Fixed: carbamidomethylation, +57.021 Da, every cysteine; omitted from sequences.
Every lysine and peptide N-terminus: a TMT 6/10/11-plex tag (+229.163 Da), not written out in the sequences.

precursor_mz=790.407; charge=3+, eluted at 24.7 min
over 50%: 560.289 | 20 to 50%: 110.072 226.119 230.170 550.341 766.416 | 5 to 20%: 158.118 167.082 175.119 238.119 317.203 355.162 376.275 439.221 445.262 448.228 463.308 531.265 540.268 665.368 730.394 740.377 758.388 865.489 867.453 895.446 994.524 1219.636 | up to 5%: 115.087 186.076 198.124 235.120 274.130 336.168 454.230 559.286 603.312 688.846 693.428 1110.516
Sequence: SQDPTHPSAPQEVTDSSK - 0.99
Calculated monoisotopic mass: 2368.1912 Da; Cleavages seen: 14 of 17; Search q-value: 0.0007; Source protein: Serine/threonine-protein phosphatase 6 regulatory subunit 1 (Ppp6r1, Q7TSI3); Location: 750-767; Neutral mass: 2368.199 Da
Marked peaks:
560.289	b3
110.072	imm. H
550.341	y3
230.170	cleaved tag
766.416	y5
226.119	int. PQ
758.388	b5
463.308	y2
895.446	b6
865.489	y6
665.368	y4
355.162	int. PQE
376.275	y1
867.453	a6
740.377	b5-H2O
531.265	b8-H2O++
445.262	b2
448.228	b6++
1219.636	y9
994.524	y7
540.268	b8++
317.203	b1
730.394	a5
439.221	b6-H2O++
198.124	int. PQ-CO
336.168	int. PTH
235.120	int. HP
454.230	int. PQEV

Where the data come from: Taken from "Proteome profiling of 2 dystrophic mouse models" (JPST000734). Sample: Mus musculus. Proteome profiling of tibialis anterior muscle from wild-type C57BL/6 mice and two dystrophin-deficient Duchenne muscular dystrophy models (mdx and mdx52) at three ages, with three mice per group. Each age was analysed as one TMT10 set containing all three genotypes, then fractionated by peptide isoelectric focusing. Sample conditions: strain: C57BL/6 background; material: tibialis anterior muscle; health: mixed: healthy and Duchenne muscular dystrophy models; time: 80 weeks of age; multiplexed genotypes: wild type, mdx, mdx52 (3 mice each); fraction: IEF fraction 43. The protease here was trypsin. Peptides were fragmented with HCD and the spectra were recorded on Q Exactive.